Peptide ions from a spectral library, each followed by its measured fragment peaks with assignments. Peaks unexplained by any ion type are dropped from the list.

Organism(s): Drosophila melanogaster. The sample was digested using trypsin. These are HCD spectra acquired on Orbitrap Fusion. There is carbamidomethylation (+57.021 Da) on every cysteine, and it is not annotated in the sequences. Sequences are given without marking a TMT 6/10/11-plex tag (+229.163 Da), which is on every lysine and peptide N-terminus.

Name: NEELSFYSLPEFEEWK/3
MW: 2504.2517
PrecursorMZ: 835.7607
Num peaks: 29
120.081 100 imm. F
136.076 70 imm. Y
159.092 10 imm. W
199.108 14 int. PE-CO
227.102 32 int. PE
230.169 36 cleaved tag
249.123 8 int. EF-CO
259.091 8 int. EE
277.119 7 int. EF
376.275 34 y1
473.256 12 b2
503.214 9 int. PEFE
562.354 43 y2
602.299 43 b3
691.398 28 y3
715.382 37 b4
774.419 6 a5
784.400 36 b5-H2O
802.414 55 b5
820.441 24 y4
921.494 6 a6
931.472 10 b6-H2O
949.482 42 b6
967.509 21 y5
1112.546 19 b7
1181.569 20 b8-H2O
1182.572 25 b8-H2O 13C
1193.602 28 y7
1199.578 13 b8
Certainty: very high, 99%

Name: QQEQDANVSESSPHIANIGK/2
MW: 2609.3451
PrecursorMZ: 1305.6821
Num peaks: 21
207.124 24 int. PH-CO
230.170 100 cleaved tag
235.118 15 int. PH
330.233 19 a1
358.229 50 b1
376.276 23 y1
433.297 54 y2
486.289 30 b2
546.379 26 y3
587.333 15 a3
615.330 44 b3
660.423 48 y4
731.460 95 y5
844.546 39 y6
858.414 81 b5
929.454 19 b6
930.457 19 b6 13C
1043.496 50 b7
1078.659 45 y8
1142.559 36 b8
1358.636 19 b10
Certainty: very high, 99%